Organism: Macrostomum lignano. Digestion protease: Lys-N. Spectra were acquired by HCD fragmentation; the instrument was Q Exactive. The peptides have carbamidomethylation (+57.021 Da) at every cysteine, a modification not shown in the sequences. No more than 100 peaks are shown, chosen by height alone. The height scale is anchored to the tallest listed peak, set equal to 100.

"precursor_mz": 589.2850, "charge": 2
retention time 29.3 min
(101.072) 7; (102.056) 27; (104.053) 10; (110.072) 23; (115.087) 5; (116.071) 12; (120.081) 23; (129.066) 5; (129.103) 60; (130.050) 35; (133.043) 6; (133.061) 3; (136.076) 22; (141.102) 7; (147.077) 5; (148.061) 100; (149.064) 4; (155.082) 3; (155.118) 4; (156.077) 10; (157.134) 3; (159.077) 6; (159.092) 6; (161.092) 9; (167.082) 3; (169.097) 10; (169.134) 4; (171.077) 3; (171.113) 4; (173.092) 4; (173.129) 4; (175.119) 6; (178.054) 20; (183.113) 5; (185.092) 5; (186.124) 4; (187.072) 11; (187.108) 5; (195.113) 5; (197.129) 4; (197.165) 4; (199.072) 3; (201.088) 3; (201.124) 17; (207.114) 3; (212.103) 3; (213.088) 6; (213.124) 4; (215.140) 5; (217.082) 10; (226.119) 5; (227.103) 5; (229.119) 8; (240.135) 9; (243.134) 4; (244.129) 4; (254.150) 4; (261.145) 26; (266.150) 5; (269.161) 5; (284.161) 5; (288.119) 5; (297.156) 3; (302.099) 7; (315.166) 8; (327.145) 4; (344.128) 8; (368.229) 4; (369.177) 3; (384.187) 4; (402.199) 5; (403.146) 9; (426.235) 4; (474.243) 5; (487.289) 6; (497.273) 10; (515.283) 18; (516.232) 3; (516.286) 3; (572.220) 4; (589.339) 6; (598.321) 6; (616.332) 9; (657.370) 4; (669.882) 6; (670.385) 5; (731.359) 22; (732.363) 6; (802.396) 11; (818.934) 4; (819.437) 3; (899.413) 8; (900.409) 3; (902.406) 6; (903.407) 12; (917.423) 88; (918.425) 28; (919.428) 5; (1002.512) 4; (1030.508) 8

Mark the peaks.
mz,ion
148.06,y1
261.15,y2
186.12,b2
315.17,b3
402.20,b4
515.28,b5
616.33,b6
731.36,b7
802.40,b8
917.42,b9
1030.51,b10
130.05,y1-H2O
243.13,y2-H2O
169.10,b2-NH3
297.16,b3-H2O
384.19,b4-H2O
497.27,b5-H2O
598.32,b6-H2O
899.41,b9-H2O
487.29,a5
1002.51,a10
288.12,internal TDA
302.10,internal DAD
403.15,internal TDAD
102.06,imm. E
149.06,y1+i
516.29,b5+i
732.36,b7+i
900.41,b9-H2O+i
918.43,b9+i
919.43,b9+2i

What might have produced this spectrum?
KGESITDADLE - 99%

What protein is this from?
Uncharacterized protein (BOX15_Mlig006571g1, A0A267GHA7), residues 245 to 255; the same sequence is also encoded elsewhere (other genes: 1).

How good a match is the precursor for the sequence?
Referenced to the computed m/z of 589.2828, the error is +3.8 ppm.

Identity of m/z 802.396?
The ion observed at m/z 802.396 is b8. It represents the first 8 residues (KGESITDA), charge 1+.

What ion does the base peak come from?
m/z: 148.061 | Ion: y1 | Description: the last residue (E), charge 1+